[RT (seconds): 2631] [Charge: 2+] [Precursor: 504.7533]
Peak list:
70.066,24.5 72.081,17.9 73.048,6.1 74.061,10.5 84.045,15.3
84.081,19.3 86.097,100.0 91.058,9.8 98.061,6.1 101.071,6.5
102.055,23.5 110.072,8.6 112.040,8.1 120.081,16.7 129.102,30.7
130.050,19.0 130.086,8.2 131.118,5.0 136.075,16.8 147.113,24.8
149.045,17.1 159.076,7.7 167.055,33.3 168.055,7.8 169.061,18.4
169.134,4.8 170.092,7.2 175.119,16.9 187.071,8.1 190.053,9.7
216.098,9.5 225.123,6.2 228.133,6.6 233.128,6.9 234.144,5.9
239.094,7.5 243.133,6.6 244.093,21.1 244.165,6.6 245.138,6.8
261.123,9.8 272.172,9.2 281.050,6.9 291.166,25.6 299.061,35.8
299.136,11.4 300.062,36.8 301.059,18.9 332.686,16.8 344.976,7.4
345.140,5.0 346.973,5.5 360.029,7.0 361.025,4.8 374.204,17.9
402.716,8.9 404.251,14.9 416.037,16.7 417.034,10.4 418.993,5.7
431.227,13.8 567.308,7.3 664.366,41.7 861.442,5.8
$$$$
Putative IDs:
  [+42.0106]-SGGTPYIGSK (prob. 0.99)
Modified residues: acetylation on the N-terminus
Formula: C44H69N11O16
Calculated mass: 1007.4924 Da
Precursor error: -0.3 ppm
Bonds covered: 9 of 9
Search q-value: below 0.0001
Protein match: Protein LSM14 homolog A (LSM14A, Q8ND56)
Protein positions: 2-11
Measured neutral mass: 1007.492 Da
Assignments: 70.066 (imm(P)) | 74.061 (imm(T)) | 84.081 (imm(K-NH3)) | 86.097 (imm(L/I)) | 102.055 (a1) | 129.102 (y1-H2O) | 130.050 (b1) | 130.086 (y1-NH3) | 136.075 (imm(Y)) | 147.113 (y1) | 159.076 (a2) | 169.061 (b2-H2O) | 187.071 (b2) | 216.098 (a3) | 233.128 (internal PY-CO) | 234.144 (y2) | 244.093 (b3) | 261.123 (internal PY) | 291.166 (y3) | 332.686 (y6^2) | 345.140 (b4) | 374.204 (y7-H2O^2) | 402.716 (y8-H2O^2) | 404.251 (y4) | 431.227 (y9-H2O^2) | 567.308 (y5) | 664.366 (y6) | 861.442 (y9-H2O)

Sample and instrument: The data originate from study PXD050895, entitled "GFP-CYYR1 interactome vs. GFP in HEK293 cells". Sample from Homo sapiens. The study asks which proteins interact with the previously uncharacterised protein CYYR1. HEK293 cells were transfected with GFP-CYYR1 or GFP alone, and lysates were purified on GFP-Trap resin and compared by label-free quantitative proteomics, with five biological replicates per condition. The sample: strain: HEK293; material: cell lysate; extract: GFP-Trap affinity pull-down. The digesting enzyme was trypsin. Instrument used: Q Exactive HF-X. Fragmentation used: HCD.